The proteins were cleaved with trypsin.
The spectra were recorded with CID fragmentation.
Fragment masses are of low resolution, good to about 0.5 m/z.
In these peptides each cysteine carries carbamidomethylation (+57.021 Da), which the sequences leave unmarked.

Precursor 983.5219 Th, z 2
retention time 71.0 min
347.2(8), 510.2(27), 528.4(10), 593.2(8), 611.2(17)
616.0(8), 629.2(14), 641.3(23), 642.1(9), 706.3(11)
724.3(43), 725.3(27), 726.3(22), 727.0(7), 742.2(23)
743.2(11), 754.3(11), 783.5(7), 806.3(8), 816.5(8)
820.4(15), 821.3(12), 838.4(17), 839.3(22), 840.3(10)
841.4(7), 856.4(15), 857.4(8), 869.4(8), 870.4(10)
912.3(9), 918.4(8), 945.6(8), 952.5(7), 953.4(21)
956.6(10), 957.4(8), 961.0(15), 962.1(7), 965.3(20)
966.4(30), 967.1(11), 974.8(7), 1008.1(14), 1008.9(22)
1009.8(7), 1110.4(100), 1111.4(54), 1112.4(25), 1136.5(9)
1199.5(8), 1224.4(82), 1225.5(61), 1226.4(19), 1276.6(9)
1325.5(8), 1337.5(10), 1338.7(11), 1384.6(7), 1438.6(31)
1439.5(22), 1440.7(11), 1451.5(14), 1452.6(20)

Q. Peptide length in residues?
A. The peptide is 18 residues long.

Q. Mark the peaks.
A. 347.2 y(3) +ATR, 641.3 y(5) +MY, 754.3 y(6) +I, 912.3 y(8) +SA, 1110.4 y(10) +PT, 1224.4 y(11) +N, 1337.5 y(12) +L, 1438.6 y(13) +T, 629.2 b(6), 742.2 b(7) +L, 856.4 b(8) +N, 953.4 b(9) +P, 1325.5 b(13), 611.2 b(6)-18, 724.3 b(7)-18, 838.4 b(8)-18, 839.3 b(8)-17, 510.2 b(5)-18 or y(4), 642.1 y(5) M+1, 743.2 b(7) M+1, 840.3 b(8)-17 M+1, 857.4 b(8) M+1, 1111.4 y(10) M+1, 1225.5 y(11) M+1, 1439.5 y(13) M+1

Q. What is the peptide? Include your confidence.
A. LTEAITLNPTSAIMYATR (confidence 0.99)